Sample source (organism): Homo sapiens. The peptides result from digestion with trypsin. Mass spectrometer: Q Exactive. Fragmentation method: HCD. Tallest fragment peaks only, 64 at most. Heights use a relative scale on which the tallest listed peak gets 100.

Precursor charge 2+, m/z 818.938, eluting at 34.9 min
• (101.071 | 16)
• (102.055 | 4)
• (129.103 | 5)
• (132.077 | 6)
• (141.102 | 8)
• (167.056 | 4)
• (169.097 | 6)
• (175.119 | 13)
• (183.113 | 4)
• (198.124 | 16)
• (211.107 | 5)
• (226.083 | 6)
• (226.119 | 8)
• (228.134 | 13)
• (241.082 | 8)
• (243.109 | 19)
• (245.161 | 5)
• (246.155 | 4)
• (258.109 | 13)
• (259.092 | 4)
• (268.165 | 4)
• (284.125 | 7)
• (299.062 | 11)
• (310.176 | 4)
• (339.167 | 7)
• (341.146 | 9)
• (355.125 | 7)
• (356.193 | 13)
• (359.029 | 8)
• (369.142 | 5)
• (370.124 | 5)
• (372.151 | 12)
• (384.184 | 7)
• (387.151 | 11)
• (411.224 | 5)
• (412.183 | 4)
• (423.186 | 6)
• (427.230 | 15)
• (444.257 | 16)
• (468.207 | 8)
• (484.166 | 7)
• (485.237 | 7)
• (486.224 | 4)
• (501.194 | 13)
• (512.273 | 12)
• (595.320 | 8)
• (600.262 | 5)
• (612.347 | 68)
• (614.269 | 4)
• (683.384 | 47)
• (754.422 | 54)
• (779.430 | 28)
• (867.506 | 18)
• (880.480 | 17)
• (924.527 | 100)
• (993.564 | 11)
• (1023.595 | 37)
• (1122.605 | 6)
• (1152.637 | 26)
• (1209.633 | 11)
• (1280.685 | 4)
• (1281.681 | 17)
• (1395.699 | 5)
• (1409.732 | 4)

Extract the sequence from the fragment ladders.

Precursor m/z = 818.938, charge = 2+, neutral mass = 1635.861 Da.

Beginning at water plus a proton (19.018), read the y ions from the C-terminus:
y1 175.119: +156.101 = R
y2 246.155: +71.036 = A
y4 444.257: +198.102 = a gap that fits P + T (order open)
y6 612.347: +168.090 = a gap that fits A + P (order open)
y7 683.384: +71.037 = A
y8 754.422: +71.038 = A
y9 867.506: +113.084 = L/I
y10 924.527: +57.021 = G
y11 1023.595: +99.068 = V
y12 1152.637: +129.042 = E
y13 1281.681: +129.044 = E
y14 1409.732: +128.051 = Q
Last y ion to whole peptide (MH+): 227.14 = a gap that fits A + R, or L/I + N, or Q + V (order open)

b-ion series, N-terminus onward, starting at 1.007 (a proton):
b2 228.134: +227.127 = a gap that fits A + R, or L/I + N, or Q + V (order open)
b3 356.193: +128.059 = Q
b4 485.237: +129.044 = E

Reading, N- to C-terminus: <227.127>QEEVGLAA<168.090><198.102>AR (unresolved stretches are given as masses). Mass does not tell L from I, so L stands for either.

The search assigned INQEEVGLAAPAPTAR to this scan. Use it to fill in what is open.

IN accounts for the 227.127 gap (calc. 227.127).
PA accounts for the 168.090 gap (calc. 168.090).
PT accounts for the 198.102 gap (calc. 198.100).
Its calculated mass is 1635.858 Da, and the precursor gives 1635.861.

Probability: 0.99
Ions assigned: 101.071 = imm(Q) | 102.055 = imm(E) | 141.102 = int AP-CO | 169.097 = int AP | 175.119 = y1 | 211.107 = b2-NH3 | 228.134 = b2 | 241.082 = int EE-H2O | 243.109 = int NQ | 246.155 = y2 | 258.109 = int QE | 259.092 = int EE | 339.167 = b3-NH3 | 356.193 = b3 | 369.142 = int QEE-H2O | 372.151 = int NQE | 387.151 = int QEE | 427.230 = y4-NH3 | 444.257 = y4 | 468.207 = b4-NH3 | 485.237 = b4 | 501.194 = int NQEE | 595.320 = y6-NH3 | 612.347 = y6 | 683.384 = y7 | 754.422 = y8 | 867.506 = y9 | 924.527 = y10 | 1023.595 = y11 | 1152.637 = y12 | 1281.681 = y13 | 1409.732 = y14